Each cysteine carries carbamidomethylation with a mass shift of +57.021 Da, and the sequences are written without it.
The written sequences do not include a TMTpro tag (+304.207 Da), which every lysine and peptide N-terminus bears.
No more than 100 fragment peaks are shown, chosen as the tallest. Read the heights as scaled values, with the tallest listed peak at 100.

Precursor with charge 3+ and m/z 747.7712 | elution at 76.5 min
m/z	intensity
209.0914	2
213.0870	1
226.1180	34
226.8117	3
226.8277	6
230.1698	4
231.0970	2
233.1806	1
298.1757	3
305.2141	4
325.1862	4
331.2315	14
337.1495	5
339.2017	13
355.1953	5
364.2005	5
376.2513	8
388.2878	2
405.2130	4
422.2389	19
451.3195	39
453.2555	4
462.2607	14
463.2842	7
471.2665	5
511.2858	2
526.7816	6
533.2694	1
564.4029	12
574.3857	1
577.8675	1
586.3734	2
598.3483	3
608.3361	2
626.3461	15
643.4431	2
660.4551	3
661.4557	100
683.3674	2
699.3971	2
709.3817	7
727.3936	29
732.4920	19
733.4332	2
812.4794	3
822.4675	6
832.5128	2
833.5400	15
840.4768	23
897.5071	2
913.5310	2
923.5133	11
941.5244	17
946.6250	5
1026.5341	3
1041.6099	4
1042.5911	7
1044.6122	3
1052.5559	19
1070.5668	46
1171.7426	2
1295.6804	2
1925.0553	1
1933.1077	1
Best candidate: ASYTLTEPQLTAPLK, 0.99
Modifications: only the fixed ones; Molecular formula: C90[13C]14H171N19[15N]4O30; Calculated monoisotopic mass: 2240.2913 Da; Precursor error: +0.2 ppm; Matched intensity: 79%; Bond coverage: 13 of 14; Precursor neutral mass: 2240.292 Da
Annotated peaks:
661.4557	y3
1070.5668	b7
451.3195	y1
226.1180	internal-PQ
727.3936	b4
840.4768	b5
1052.5559	b7-18
732.4920	y4
941.5244	b6
626.3461	b3
833.5400	y5
331.2315	y3^2
339.2017	internal-PQL
564.4029	y2
923.5133	b6-18
376.2513	b1
709.3817	b4-18
463.2842	b2
822.4675	b5-18
946.6250	y6
305.2141	cleaved tag
812.4794	a5
598.3483	a3
913.5310	a6
1171.7426	y8
511.2858	internal-PQLTA
1295.6804	b9
608.3361	b3-18
231.0970	internal-TE
699.3971	a4
586.3734	y8^2
643.4431	y3-18
213.0870	internal-TE-18

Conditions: The digest was prepared with trypsin. The data come from Orbitrap Fusion Lumos.